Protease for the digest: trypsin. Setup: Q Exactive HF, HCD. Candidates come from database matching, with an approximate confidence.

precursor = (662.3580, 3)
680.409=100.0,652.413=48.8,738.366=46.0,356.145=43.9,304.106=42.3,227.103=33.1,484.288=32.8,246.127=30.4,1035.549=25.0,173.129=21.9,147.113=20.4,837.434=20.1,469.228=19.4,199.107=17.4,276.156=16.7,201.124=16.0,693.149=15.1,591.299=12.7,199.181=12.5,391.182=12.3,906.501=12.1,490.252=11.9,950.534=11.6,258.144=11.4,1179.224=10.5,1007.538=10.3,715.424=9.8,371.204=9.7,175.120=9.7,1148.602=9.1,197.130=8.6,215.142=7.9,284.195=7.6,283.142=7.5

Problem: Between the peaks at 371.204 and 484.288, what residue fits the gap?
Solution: A residue mass of 113.084, that of leucine or isoleucine (L/I), matches the observed gap of 113.084.

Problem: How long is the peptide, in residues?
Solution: 17 residues in total.

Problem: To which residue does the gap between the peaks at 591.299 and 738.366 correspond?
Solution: gap=147.067; residue=phenylalanine (F); residue mass=147.068

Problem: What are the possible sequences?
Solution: VRDIPVPEELVFTVDEK
Reliability: 99%

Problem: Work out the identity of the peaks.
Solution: y1 (147.113); y2 (276.156); y3 (391.182); y4 (490.252); y5 (591.299); y6 (738.366); y7 (837.434); b3 (371.204); b4 (484.288); b6 (680.409); b8 (906.501); b9 (1035.549); y2-H2O (258.144); a6 (652.413); TV-CO internal (173.129); PV internal (197.130); PE-CO internal (199.107); TV internal (201.124); PE internal (227.103); PEE internal (356.145); PEEL internal (469.228)

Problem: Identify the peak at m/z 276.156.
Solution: At m/z 276.156 the ion is y2, which denotes the last 2 residues (EK), charge 1+.